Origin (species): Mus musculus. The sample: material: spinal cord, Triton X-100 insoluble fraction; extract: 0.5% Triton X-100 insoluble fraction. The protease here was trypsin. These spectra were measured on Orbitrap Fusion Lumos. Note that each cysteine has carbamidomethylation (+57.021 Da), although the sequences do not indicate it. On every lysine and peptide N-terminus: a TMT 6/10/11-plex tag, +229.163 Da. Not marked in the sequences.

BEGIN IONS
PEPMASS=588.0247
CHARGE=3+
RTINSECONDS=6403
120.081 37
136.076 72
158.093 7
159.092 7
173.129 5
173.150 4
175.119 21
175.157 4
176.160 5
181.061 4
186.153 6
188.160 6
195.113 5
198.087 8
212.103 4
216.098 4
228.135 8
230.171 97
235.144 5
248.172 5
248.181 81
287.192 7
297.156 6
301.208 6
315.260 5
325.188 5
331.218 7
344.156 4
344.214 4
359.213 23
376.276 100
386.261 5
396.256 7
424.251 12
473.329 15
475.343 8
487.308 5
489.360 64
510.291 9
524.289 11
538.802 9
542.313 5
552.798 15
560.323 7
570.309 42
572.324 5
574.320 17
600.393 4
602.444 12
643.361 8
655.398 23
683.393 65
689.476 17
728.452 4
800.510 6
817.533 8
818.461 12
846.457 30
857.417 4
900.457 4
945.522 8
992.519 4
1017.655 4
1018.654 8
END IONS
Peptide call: EPNLYVQSILK
Reliability: 99%
Modified residues: only the fixed ones
Calculated monoisotopic mass: 1761.0442 Da
Mass error: +4.6 ppm
Intensity explained: 61%
Backbone bonds with an ion: 9 of 10
Assignments: immonium Y (136.08) | int. QS-18 (198.09) | int. PN (212.10) | int. QS (216.10) | int. NL (228.14) | cleaved tag (230.17) | int. PNL (325.19) | a1 (331.22) | b1 (359.21) | y1 (376.28) | y2 (489.36) | a3 (542.31) | b3 (570.31) | y3 (602.44) | a4 (655.40) | b4 (683.39) | y4 (689.48) | y5-17 (800.51) | y5 (817.53) | a5 (818.46) | b5 (846.46) | b6 (945.52)